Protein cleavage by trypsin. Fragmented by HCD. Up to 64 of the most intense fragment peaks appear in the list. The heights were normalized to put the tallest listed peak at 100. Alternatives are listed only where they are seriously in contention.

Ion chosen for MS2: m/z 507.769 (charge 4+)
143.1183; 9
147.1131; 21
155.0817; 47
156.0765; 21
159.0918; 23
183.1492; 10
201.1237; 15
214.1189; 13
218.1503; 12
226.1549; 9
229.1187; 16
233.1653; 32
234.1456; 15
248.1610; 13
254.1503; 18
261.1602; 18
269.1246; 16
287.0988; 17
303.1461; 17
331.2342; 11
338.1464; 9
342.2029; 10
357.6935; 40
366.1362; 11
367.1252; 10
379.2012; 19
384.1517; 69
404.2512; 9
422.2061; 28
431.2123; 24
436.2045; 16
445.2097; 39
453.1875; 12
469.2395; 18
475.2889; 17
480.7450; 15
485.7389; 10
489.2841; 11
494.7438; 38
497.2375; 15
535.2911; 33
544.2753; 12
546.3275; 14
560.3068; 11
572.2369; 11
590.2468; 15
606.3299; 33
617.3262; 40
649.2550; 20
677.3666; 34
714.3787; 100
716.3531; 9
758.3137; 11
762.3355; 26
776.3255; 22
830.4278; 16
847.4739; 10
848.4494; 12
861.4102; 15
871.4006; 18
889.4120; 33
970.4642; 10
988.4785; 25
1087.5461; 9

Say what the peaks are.
147.11  y1
218.15  y2
331.23  y3
560.31  y5
617.33  y6
714.38  y7
357.69  y7^2
453.19  b3
590.25  b4
776.33  b5
889.41  b6
445.21  b6^2
988.48  b7
494.74  b7^2
1087.55  b8
544.28  b8^2
201.12  y2-17
848.45  y15-17^2
572.24  b4-18
758.31  b5-18
871.40  b6-18
436.20  b6-18^2
970.46  b7-18
485.74  b7-18^2
155.08  internal PG
214.12  internal VN
229.12  internal DI
269.12  internal PGN
287.10  internal GND
384.15  internal PGND
497.24  internal PGNDI
159.09  imm W

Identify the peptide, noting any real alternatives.
EWHHWLVVNIPGNDIAK
Confidence in the match: 99%
Other contenders: -
Probable second peptide in the scan: ANNTIYGLAAGVMTK (3+, m/z 508.60): y2 248.16, y3 379.20, y5 535.29, y6 606.33, y7 677.37, y9 847.47